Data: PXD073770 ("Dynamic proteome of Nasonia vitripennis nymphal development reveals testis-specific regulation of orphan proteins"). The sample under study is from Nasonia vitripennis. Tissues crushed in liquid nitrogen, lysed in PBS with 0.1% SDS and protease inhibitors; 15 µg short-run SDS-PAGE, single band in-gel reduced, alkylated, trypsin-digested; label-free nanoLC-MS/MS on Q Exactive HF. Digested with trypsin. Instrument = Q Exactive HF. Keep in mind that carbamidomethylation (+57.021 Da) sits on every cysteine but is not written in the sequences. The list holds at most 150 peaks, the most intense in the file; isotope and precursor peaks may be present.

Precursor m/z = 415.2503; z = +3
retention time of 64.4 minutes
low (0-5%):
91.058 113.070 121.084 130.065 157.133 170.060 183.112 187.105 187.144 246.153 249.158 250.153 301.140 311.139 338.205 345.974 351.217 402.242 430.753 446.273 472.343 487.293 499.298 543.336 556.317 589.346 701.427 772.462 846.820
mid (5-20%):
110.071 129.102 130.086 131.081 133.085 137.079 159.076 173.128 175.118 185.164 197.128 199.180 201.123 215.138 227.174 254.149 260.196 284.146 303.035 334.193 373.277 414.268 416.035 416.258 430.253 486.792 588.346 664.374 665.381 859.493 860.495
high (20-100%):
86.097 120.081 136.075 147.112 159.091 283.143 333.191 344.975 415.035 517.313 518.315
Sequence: ASLLSAIGDKLR, 99%
Modifications: none | Chemical formula: C54H98N16O17 | Theoretical neutral mass: 1242.7296 Da | Precursor mass error: -0.4 ppm | Matched intensity: 25% | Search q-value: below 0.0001 | Protein match: Tumor susceptibility gene 101 protein (A0A7M7M2M7) | Protein positions: 251-262 | Species: Nasonia vitripennis | Precursor neutral mass: 1242.729 Da
Peak annotations:
m/z 175.12: y_1
m/z 588.35: y_5
m/z 701.43: y_6
m/z 351.22: y_6 2+
m/z 772.46: y_7
m/z 859.49: y_8
m/z 430.25: y_8 2+
m/z 486.79: y_9 2+
m/z 543.34: y_10 2+
m/z 159.08: b_2
m/z 254.15: b_3-H2O
m/z 131.08: a_2
m/z 86.10: L/I immonium
m/z 430.75: y_8 2+ iso1
m/z 487.29: y_9 2+ iso1
m/z 589.35: y_5 iso1
m/z 860.50: y_8 iso1